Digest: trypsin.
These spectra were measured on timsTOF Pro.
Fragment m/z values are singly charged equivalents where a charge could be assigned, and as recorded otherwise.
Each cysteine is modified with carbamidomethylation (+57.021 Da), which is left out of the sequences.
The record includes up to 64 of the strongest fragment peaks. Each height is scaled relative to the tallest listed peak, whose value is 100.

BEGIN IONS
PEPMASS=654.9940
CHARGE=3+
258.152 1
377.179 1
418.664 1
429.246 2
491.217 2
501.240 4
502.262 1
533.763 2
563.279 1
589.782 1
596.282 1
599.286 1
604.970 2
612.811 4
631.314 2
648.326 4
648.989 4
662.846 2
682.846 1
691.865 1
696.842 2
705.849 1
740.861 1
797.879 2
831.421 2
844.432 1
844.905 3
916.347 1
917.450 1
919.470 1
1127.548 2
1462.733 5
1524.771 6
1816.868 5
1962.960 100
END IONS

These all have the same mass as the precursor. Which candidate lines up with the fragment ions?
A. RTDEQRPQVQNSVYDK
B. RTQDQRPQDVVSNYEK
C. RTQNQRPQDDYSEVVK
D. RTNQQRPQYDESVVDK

Answer: B
Number of matched b and y ions: 2 for A, 9 for B, 2 for C and 2 for D.

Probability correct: 0.99
Peaks accounted for:
1962.960	prec
1524.771	b13
1816.868	b15
1462.733	y12
612.811	b10++
501.240	b4
648.989	prec-H2O+++
844.905	y14-NH3++
696.842	b12-H2O++
563.279	b9++
258.152	b2
705.849	b12++
589.782	y10++